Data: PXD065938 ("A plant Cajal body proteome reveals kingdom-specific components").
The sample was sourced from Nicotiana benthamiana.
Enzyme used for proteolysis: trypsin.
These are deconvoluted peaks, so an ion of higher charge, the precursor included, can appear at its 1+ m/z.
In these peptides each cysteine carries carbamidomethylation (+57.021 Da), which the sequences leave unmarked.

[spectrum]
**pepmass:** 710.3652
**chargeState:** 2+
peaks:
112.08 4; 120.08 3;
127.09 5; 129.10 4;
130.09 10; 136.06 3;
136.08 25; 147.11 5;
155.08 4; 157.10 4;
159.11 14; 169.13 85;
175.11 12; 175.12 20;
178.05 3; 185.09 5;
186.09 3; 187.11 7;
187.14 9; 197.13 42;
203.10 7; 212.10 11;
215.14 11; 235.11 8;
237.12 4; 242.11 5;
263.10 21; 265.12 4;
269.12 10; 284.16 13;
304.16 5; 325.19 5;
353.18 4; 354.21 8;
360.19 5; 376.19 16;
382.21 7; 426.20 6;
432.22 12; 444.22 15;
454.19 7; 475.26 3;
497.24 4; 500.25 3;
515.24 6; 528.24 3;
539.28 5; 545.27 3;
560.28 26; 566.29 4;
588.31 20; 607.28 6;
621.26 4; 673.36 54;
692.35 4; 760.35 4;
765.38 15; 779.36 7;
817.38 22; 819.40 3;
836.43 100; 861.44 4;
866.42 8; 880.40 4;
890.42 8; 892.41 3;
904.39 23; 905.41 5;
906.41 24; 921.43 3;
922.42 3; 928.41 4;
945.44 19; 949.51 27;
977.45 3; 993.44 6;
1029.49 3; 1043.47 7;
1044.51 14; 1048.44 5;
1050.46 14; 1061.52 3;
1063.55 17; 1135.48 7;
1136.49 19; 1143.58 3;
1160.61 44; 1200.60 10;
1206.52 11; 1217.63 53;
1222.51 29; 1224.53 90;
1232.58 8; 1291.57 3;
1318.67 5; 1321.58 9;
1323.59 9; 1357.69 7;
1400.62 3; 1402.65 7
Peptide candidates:
* TTGPNLYLQQER, probability 99%
Modified residues: none; Monoisotopic mass: 1418.7154 Da; Error: +0.3 ppm; Explained intensity: 37%; Backbone bonds with an ion: 11 of 11; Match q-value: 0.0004
Labelled peaks: 136.08 (Imm-Y), 175.11 (a2+), 175.12 (y1+), 185.09 (b2-H2O+), 203.10 (b2+), 242.11 (b3-H2O+), 269.12 (int(GPN)), 304.16 (y2+), 325.19 (int(PNL)), 382.21 (int(GPNL)), 432.22 (y3+), 454.19 (b5-NH3+), 475.26 (y7++), 560.28 (y4+), 566.29 (b6-H2O+), 673.36 (y5+), 819.40 (y6-NH3+), 836.43 (y6+), 949.51 (y7+), 1063.55 (y8+), 1143.58 (y9-NH3+), 1160.61 (y9+), 1200.60 (y10-NH3+), 1217.63 (y10+), 1318.67 (y11+)